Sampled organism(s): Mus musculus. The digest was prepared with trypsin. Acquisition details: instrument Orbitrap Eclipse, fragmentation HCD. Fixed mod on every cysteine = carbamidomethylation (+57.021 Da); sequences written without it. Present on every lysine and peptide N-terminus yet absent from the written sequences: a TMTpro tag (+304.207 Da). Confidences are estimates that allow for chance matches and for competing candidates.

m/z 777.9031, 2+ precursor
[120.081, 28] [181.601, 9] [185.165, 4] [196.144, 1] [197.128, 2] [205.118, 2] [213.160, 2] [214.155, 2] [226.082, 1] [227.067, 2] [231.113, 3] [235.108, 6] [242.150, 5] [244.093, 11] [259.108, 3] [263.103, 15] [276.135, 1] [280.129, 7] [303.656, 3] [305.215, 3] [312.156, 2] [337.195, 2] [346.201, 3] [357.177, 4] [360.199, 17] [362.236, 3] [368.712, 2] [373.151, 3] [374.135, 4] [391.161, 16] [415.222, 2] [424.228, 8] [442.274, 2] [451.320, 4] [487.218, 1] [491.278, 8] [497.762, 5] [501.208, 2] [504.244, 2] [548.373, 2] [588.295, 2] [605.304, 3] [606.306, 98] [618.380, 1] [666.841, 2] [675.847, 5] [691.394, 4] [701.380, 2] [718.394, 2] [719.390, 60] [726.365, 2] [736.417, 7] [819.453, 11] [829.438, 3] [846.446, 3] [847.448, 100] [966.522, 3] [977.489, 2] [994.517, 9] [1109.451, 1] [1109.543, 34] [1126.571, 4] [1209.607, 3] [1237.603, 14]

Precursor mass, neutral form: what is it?
A neutral mass of 1553.792 Da follows from (m/z − 1.00728) × 2.

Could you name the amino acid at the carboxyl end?
It is serine (S).

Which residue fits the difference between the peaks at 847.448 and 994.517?
The separation is 147.069, consistent with phenylalanine (F) at residue mass 147.068.

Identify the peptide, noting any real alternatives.
GEDLQFDQLVS, 99%

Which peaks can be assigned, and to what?
205.118 is y2, 362.236 is b1, 491.278 is b2, 606.306 is b3, 719.390 is b4, 847.448 is b5, 994.517 is b6, 1109.543 is b7, 1237.603 is b8, 588.295 is b3-18, 701.380 is b4-18, 829.438 is b5-18, 977.489 is b6-17, 691.394 is a4, 819.453 is a5, 966.522 is a6, 1209.607 is a8, 185.165 is internal LV-28, 213.160 is internal LV, 214.155 is internal LQ-28, 235.108 is internal FD-28, 242.150 is internal LQ, 244.093 is internal DQ, 263.103 is internal FD, 276.135 is internal QF, 357.177 is internal DLQ, 391.161 is internal QFD, 504.244 is internal DLQF, 120.081 is immonium F, 305.215 is intact tag

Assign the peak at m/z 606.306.
Peak m/z 606.306 -> b3: the first 3 residues (GED), charge 1+.